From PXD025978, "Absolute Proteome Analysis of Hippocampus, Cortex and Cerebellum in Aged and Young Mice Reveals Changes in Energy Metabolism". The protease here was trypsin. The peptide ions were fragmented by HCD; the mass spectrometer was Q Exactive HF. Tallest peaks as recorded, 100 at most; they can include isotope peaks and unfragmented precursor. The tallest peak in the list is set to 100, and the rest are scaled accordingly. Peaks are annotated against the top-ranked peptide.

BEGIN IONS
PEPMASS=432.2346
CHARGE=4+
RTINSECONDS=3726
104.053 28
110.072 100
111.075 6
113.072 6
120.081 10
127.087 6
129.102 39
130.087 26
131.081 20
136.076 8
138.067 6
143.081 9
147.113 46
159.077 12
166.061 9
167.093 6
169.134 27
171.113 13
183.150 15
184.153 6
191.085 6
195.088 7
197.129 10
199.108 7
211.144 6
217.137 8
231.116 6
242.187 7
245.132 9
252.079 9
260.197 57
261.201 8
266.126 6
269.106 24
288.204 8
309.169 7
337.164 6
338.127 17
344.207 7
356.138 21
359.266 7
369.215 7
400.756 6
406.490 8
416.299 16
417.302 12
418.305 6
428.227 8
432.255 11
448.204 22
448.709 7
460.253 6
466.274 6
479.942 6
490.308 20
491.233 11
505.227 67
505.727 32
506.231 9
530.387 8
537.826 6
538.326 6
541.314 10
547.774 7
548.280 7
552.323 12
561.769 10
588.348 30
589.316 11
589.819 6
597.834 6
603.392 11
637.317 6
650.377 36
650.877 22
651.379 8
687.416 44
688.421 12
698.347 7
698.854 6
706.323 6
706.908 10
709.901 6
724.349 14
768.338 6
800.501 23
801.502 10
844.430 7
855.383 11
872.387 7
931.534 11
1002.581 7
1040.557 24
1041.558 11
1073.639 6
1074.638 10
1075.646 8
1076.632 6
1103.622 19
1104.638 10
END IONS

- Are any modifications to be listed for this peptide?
  Negative.

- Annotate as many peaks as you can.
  [(147.113, "y_1 +K"), (260.197, "y_2 +L"), (588.348, "y_5 +GRD"), (687.416, "y_6 +V"), (800.501, "y_7 +L"), (400.756, "y_7++"), (931.534, "y_8 +M"), (466.274, "y_8++"), (1002.581, "y_9 +A"), (1103.622, "y_10 +T"), (650.377, "y_12++ +PV"), (159.077, "b_2 +AS"), (724.349, "b_7"), (129.102, "y_1-H2O"), (130.087, "y_1-NH3"), (242.187, "y_2-H2O"), (709.901, "y_13-H2O++"), (131.081, "a_2"), (169.134, "PV-CO internal"), (197.129, "PV internal"), (217.137, "ML-CO internal"), (245.132, "ML internal"), (269.106, "MH internal"), (338.127, "SMH-H2O internal"), (356.138, "SMH internal"), (369.215, "PVTA internal"), (428.227, "VGRD internal"), (104.053, "immonium M"), (110.072, "immonium H"), (111.075, "immonium H iso1"), (261.201, "y_2 iso1"), (650.877, "y_12++ iso1"), (651.379, "y_12++ iso2"), (688.421, "y_6 iso1"), (801.502, "y_7 iso1")]

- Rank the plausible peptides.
  ASMHPVTAMLVGRDLK (0.99)

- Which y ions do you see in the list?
  y1, y2, y5, y6, y7, y8, y9, y10 and y12.

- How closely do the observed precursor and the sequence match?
  The error is +1.6 ppm relative to the theoretical m/z of 432.2339.